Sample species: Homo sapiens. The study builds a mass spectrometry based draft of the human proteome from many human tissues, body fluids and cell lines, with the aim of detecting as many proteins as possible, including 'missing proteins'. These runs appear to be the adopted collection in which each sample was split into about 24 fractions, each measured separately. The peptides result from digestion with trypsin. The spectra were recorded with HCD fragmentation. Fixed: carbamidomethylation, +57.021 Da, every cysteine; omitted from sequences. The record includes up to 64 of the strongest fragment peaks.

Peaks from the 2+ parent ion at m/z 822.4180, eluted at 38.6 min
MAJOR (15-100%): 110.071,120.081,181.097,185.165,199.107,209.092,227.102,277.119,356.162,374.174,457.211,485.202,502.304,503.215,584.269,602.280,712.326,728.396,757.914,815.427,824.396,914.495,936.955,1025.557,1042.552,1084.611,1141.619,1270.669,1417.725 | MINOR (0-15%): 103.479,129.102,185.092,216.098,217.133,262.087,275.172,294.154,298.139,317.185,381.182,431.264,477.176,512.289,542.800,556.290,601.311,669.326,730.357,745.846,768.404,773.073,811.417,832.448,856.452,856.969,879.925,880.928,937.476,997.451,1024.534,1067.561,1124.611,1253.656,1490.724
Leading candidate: (ac)-SPFEVQVSPEAGVQK
Estimated confidence: 0.99
Runners-up: -
Molecular formula: C73H114N18O25; Protein match: Filamin-C (FLNC, Q14315); Taxon: Homo sapiens; Measured neutral mass: 1642.821 Da
Peak assignments: y2 275.17, y4 431.26, y5 502.30, y7 728.40, y8 815.43, y9 914.50, y10 1042.55, y11 1141.62, y12 1270.67, y13 1417.73, b2 227.10, b3 374.17, b4 503.22, b5 602.28, y1-H2O 129.10, y10-H2O 1024.53, y11-NH3 1124.61, y12-NH3 1253.66, b2-H2O 209.09, b3-H2O 356.16, b4-H2O 485.20, b5-H2O 584.27, b6-H2O 712.33, a2 199.11, internal SP 185.09, internal FE 277.12, internal PEA 298.14, immonium F 120.08